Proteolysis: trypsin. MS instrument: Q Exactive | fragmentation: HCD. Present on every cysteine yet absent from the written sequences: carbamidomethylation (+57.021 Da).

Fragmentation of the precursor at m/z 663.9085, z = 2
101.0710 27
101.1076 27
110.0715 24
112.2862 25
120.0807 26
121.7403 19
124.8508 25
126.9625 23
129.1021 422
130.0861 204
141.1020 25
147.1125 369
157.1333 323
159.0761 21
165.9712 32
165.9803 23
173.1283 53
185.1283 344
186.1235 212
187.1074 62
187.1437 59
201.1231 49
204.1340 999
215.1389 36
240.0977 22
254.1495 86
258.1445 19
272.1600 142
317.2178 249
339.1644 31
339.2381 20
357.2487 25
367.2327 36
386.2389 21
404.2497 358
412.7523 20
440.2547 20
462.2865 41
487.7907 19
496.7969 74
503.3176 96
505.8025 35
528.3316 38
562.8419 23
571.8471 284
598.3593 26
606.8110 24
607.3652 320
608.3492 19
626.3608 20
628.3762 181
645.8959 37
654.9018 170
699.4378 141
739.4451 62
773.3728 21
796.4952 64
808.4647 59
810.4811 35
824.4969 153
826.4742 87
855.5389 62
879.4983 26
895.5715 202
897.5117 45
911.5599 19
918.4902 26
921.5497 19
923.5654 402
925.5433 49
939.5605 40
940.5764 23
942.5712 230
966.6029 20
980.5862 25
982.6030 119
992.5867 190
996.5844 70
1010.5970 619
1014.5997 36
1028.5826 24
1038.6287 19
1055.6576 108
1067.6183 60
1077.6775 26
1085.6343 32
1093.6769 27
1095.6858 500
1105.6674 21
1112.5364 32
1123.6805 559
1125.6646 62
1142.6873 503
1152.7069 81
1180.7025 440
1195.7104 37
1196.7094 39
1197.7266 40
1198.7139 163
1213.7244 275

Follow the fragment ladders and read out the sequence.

For the precursor at m/z 663.9085 in charge state 2+, the neutral mass is 1325.802 Da.

y ions read from the C-terminal end; the starting point is water plus a proton (19.018):
y1 147.1125: +128.0947 = K
y2 204.1340: +57.0215 = G
y3 317.2178: +113.0838 = L/I
y4 404.2497: +87.0319 = S
y5 503.3176: +99.0679 = V
y7 699.4378: +196.1202 = a gap consistent with P + V
y8 855.5389: +156.1011 = R
y9 942.5712: +87.0323 = S
y10 1055.6576: +113.0864 = L/I
y11 1142.6873: +87.0297 = S
y12 1213.7244: +71.0371 = A
MH+ exceeds the last y ion by 113.09, corresponding to L/I

We read the b series from the N-terminus, starting from a proton (1.007):
b2 185.1283: +184.1210 = a gap consistent with A + L/I
b3 272.1600: +87.0317 = S
b? 628.3762: +356.2162 = residues left unassigned
b? 824.4969: +196.1207 = a gap consistent with P + V
b? 923.5654: +99.0685 = V
b? 1010.5970: +87.0316 = S
b? 1123.6805: +113.0835 = L/I
b? 1180.7025: +57.0220 = G
Beyond the last b ion, up to the whole peptide (MH+, less water): 128.10 = K

The steps fix LASLSR[196.1207 Da]VSLGK, where a mass stands for residues that they leave open. Mass does not tell L from I, so L stands for either.

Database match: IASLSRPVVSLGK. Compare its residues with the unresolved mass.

196.1207 Da is PV, whose residues add up to 196.121.
The peptide's calculated mass is 1325.803 Da.

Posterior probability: 0.99
Matched peaks:
  147.1125 y1
  204.1340 y2
  317.2178 y3
  404.2497 y4
  503.3176 y5
  699.4378 y7
  855.5389 y8
  942.5712 y9
  1055.6576 y10
  528.3316 y10(2+)
  1142.6873 y11
  571.8471 y11(2+)
  1213.7244 y12
  607.3652 y12(2+)
  185.1283 b2
  272.1600 b3
  628.3762 b6
  824.4969 b8
  412.7523 b8(2+)
  923.5654 b9
  462.2865 b9(2+)
  1010.5970 b10
  505.8025 b10(2+)
  1123.6805 b11
  1180.7025 b12
  129.1021 y1-H2O
  130.0861 y1-NH3
  186.1235 y2-H2O
  187.1074 y2-NH3
  386.2389 y4-H2O
  925.5433 y9-NH3
  1038.6287 y10-NH3
  1125.6646 y11-NH3
  562.8419 y11-H2O(2+)
  1195.7104 y12-H2O
  598.3593 y12-H2O(2+)
  254.1495 b3-H2O
  367.2327 b4-H2O
  992.5867 b10-H2O
  496.7969 b10-H2O(2+)
  1105.6674 b11-H2O
  157.1333 a2
  895.5715 a9
  982.6030 a10
  1095.6858 a11
  1152.7069 a12
  654.9018 precursor-H2O(2+)
  159.0761 int(AS)
  173.1283 int(SL-CO)
  201.1231 int(SL)
  258.1445 int(SLG)
  101.1076 imm. K
  1196.7094 y12-H2O isotope